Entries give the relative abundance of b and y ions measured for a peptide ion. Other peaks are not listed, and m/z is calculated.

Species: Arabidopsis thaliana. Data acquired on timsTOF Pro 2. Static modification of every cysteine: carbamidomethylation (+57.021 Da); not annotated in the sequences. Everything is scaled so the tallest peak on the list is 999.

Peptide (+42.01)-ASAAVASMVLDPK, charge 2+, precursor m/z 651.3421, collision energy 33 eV
114.055 49 b1
244.166 999 y2
272.124 467 b3
343.161 326 b4
359.193 375 y3
472.277 890 y4
513.267 744 b6
789.417 521 y7
830.408 239 b9
860.455 825 y8
959.523 543 y9
1030.560 478 y10

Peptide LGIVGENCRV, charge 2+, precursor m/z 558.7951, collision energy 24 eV
434.218 248 y3
548.261 999 y4
569.329 78 b6
734.325 539 y6
833.393 963 y7
946.477 617 y8
1003.499 744 y9

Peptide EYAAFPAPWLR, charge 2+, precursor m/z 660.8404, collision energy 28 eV
293.113 999 b2
435.187 872 b4
571.335 802 y4
582.256 894 b5
739.425 760 y6
886.493 859 y7
957.531 703 y8
1028.568 640 y9

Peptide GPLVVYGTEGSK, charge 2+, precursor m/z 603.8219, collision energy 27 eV
291.166 530 y3
367.234 545 b4
420.209 535 y4
466.302 242 b5
521.257 515 y5
578.278 605 y6
741.341 999 y7
840.410 550 y8
916.477 570 b9
939.478 454 y9
1052.562 308 y10

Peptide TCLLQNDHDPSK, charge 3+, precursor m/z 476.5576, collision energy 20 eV
262.086 494 b2
331.198 653 y3
446.225 619 y4
470.710 999 y8^2
527.252 545 y9^2
583.794 715 y10^2
812.353 556 y7
940.412 454 y8
1053.496 290 y9

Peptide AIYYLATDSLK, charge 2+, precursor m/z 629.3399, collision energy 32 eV
462.256 333 y4
634.341 999 y6
747.425 822 y7
910.488 226 y8
1073.551 585 y9

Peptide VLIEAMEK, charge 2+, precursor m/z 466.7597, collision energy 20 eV
276.155 652 y2
326.244 600 b3
407.196 274 y3
478.233 430 y4
607.276 999 y5
720.360 906 y6
833.444 233 y7

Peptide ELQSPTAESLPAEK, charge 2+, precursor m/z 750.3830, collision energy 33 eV
243.134 999 b2
347.193 796 y3
371.193 837 b3
444.245 552 y4
458.225 828 b4
773.404 154 y7
945.489 284 y9
1042.542 617 y10
1129.573 430 y11
1257.632 699 y12